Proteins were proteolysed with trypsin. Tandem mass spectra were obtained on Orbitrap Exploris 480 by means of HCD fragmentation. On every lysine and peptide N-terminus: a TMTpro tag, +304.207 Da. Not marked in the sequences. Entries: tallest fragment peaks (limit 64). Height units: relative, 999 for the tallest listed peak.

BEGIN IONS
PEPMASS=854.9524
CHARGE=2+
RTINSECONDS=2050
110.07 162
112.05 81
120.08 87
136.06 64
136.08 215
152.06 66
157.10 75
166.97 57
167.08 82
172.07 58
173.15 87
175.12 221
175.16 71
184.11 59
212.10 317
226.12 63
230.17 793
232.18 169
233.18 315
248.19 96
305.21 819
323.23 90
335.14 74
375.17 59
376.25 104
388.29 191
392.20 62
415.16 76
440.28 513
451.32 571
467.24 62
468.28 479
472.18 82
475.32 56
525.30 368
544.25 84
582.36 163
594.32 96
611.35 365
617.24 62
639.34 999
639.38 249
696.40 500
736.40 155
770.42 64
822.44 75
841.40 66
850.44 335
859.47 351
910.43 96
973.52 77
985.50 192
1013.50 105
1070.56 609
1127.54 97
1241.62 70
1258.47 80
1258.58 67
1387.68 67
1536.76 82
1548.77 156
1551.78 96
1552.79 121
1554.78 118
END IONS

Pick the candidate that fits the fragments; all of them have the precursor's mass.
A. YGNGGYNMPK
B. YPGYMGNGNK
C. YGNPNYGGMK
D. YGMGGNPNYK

C
The counts of b and y ions that match are 7 for A, 4 for B, 16 for C and 5 for D.

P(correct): 0.99
Peak assignments:
451.32 → y1
582.36 → y2
639.38 → y3
696.40 → y4
859.47 → y5
973.52 → y6
1070.56 → y7
1241.62 → y9
468.28 → b1
525.30 → b2
639.34 → b3
736.40 → b4
850.44 → b5
1013.50 → b6
1127.54 → b8
1258.58 → b9
440.28 → a1
611.35 → a3
822.44 → a5
985.50 → a6
172.07 → int(GN)
184.11 → int(NP-CO)
212.10 → int(NP)
335.14 → int(NYG)
375.17 → int(PNY)
136.08 → immonium Y
305.21 → intact tag